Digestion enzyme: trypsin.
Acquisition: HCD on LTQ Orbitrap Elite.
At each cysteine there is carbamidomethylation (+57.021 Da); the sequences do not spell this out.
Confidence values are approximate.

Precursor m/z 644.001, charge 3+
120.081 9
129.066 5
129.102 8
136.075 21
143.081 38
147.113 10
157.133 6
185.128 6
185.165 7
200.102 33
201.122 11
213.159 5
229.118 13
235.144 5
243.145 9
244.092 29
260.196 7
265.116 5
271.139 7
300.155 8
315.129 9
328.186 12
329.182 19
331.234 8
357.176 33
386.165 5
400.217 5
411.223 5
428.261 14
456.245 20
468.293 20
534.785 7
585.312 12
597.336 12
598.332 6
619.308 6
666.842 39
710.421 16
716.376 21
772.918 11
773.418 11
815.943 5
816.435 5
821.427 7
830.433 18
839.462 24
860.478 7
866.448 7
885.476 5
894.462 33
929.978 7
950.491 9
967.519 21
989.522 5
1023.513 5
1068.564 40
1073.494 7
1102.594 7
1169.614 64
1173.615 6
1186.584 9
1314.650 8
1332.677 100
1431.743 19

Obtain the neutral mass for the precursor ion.
Using (m/z − 1.00728) × 3, the mass is 1928.981 Da.

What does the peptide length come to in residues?
Residue count: 18.

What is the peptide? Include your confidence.
AAGADLVYTTQELEHALK (very high, 99%)

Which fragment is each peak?
internal AG: 129.07
y1-18: 129.10
Y immonium: 136.08
b2: 143.08
y1: 147.11
internal AL-28: 157.13
internal AL: 185.13
internal LV-28: 185.17
b3: 200.10
internal DL-28: 201.12
internal LV: 213.16
internal DL: 229.12
a4: 243.15
internal GAD: 244.09
y2: 260.20
internal YT: 265.12
b4: 271.14
internal ADL: 300.16
internal AGAD: 315.13
internal DLV: 328.19
y3: 331.23
internal GADL: 357.18
b5: 386.17
y7-18^2: 411.22
y4: 468.29
y9^2: 534.79
y10^2: 585.31
y5: 597.34
y11^2: 666.84
y6: 710.42
y12^2: 716.38
y13^2: 772.92
y13^2 M+1: 773.42
y14-18^2: 821.43
y14^2: 830.43
y7: 839.46
y16^2: 894.46
y17^2: 929.98
y8-17: 950.49
y8: 967.52
y9: 1068.56
y10: 1169.61
y11: 1332.68
y12: 1431.74

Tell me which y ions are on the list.
y1, y2, y3, y4, y5, y6, y7, y8, y9, y10, y11, y12, y13, y14, y16 and y17.

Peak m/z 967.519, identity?
That peak, m/z 967.519, is y8: the last 8 residues (QELEHALK), charge 1+.